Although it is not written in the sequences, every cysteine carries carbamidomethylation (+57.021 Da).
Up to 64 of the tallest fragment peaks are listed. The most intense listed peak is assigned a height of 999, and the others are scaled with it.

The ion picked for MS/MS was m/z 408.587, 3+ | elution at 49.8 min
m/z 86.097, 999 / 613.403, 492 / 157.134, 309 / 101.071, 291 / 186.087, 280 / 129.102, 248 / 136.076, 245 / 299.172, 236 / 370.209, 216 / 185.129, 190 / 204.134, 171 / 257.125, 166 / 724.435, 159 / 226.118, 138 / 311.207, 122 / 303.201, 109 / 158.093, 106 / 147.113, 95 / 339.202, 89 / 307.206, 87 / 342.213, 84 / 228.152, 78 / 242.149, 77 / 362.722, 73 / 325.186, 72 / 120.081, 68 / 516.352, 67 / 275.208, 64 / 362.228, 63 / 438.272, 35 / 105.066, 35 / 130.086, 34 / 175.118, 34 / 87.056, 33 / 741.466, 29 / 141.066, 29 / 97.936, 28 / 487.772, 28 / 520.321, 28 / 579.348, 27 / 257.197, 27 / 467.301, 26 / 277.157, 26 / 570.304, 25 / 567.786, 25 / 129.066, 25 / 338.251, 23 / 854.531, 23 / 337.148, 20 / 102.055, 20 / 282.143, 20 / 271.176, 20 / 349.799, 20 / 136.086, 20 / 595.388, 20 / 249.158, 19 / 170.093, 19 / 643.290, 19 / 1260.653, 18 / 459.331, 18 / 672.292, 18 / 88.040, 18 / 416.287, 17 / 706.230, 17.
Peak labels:
| m/z | ion |
|---|---|
| 147.113 | y1+ |
| 275.208 | y2+ |
| 459.331 | y4+ |
| 516.352 | y5+ |
| 613.403 | y6+ |
| 307.206 | y6++ |
| 741.466 | y7+ |
| 520.321 | y10++ |
| 185.129 | b2+ |
| 299.172 | b3+ |
| 370.209 | b4+ |
| 129.102 | y1-H2O+ |
| 130.086 | y1-NH3+ |
| 257.197 | y2-H2O+ |
| 724.435 | y7-NH3+ |
| 362.722 | y7-NH3++ |
| 282.143 | b3-NH3+ |
| 157.134 | a2+ |
| 271.176 | a3+ |
| 342.213 | a4+ |
| 129.066 | int. GA |
| 158.093 | int. AN-CO |
| 186.087 | int. AN |
| 226.118 | int. QP |
| 242.149 | int. IQ |
| 257.125 | int. ANA |
| 339.202 | int. IQP |
| 467.301 | int. PGAIK |
| 86.097 | immonium L/I |
| 87.056 | immonium N |
| 101.071 | immonium Q |
Candidates, best first:
* LANAIQPGAIKK (0.99)
PTMs: none
Theoretical neutral mass: 1222.7398 Da
Bonds covered: 9 of 11
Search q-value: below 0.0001
Observed mass: 1222.739 Da

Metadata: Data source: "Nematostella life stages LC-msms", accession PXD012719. Taxon: Nematostella vectensis. Eggs dejellied with cysteine; lysis in 8 M urea/ammonium bicarbonate, DTT/iodoacetamide, trypsin digestion, C18 StageTip desalting; nanoUHPLC 180-min gradient on 50 cm PepMap C18, Q Exactive Plus, data-dependent top-15 HCD. Digest: trypsin. The data were collected using HCD fragmentation.